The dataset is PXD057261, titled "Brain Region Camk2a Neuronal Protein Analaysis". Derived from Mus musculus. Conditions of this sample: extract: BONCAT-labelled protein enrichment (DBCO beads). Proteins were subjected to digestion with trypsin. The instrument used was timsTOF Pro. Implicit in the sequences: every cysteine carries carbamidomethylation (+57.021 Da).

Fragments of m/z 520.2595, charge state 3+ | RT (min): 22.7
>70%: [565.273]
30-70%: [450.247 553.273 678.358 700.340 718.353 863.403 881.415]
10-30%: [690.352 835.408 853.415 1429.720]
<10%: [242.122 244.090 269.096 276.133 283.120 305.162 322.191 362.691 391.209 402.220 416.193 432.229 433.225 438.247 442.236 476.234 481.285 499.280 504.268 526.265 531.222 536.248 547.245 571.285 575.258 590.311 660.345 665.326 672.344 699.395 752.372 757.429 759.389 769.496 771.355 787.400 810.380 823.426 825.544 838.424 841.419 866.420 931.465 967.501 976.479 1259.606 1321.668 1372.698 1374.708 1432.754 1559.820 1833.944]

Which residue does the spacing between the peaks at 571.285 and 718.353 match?
The residue mass of phenylalanine (F) is 147.068, which matches the gap of 147.068.

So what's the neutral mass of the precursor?
Applying (m/z − 1.00728) × 3 yields 1557.757 Da.

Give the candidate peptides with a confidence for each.
EGLRDFYLDQFR
Assignment confidence: 0.99
Also possible: none

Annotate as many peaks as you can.
internal QF = 276.13, y2-NH3 = 305.16, y2 = 322.19, y3-NH3 = 433.23, b4-H2O = 438.25, y3 = 450.25, b5-H2O = 553.27, y4 = 565.27, b5 = 571.29, y5-H2O = 660.35, y5 = 678.36, a6 = 690.35, b6-H2O = 700.34, b6 = 718.35, y6 = 841.42, a7 = 853.42, b7-H2O = 863.40, b7 = 881.42, b8-H2O = 976.48, y9 = 1259.61, y10 = 1372.70, y11 = 1429.72

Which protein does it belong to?
Glutamate receptor ionotropic, NMDA 2B (Grin2b, Q01097), residues 1127 to 1138.

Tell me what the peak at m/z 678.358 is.
The ion y5 gives the peak at m/z 678.358; it corresponds to the last 5 residues (LDQFR), charge 1+.